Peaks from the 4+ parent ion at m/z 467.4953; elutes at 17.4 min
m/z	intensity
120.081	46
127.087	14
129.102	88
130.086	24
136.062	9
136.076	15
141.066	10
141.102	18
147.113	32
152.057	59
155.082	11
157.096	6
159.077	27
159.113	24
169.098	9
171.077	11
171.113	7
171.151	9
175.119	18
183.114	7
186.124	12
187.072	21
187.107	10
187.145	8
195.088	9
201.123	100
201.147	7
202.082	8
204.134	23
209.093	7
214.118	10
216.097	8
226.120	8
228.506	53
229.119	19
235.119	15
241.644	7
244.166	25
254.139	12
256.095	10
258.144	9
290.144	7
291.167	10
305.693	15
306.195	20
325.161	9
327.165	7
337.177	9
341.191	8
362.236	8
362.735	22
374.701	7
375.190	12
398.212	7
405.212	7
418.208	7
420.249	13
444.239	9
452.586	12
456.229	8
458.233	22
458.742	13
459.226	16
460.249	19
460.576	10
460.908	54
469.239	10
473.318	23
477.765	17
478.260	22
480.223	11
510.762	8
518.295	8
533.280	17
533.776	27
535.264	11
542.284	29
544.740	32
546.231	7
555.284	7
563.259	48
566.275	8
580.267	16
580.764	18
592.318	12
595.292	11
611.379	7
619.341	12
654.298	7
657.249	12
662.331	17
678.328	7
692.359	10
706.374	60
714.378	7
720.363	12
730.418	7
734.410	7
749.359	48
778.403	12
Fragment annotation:
129.102 y1-H2O
706.374 b13²⁺
749.359 y7
147.113 y1
130.086 y1-NH3
204.134 y2
186.124 y2-H2O
375.190 y7²⁺
535.264 b4
187.107 y2-NH3
692.359 y6
510.762 y10²⁺
341.191 y3
456.229 y4
555.284 y5
Proposed peptide: DK(cam)PHVNVGTIGHVDHGK
Assignment confidence: 25%
Other possibilities: DKPH(cam)VNVGTIGHVDHGK 20%; (cam)-DKPHVNVGTIGHVDHGK 20%; D(cam)KPHVNVGTIGHVDHGK 10%
Observed mass: 1865.952 Da

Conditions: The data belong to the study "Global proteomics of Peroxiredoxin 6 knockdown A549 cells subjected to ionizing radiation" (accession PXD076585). Biological source: Homo sapiens. Conditions of this sample: strain: A549; material: cells. Proteins were digested with trypsin. MS instrument: Orbitrap Exploris 480 | fragmentation: HCD.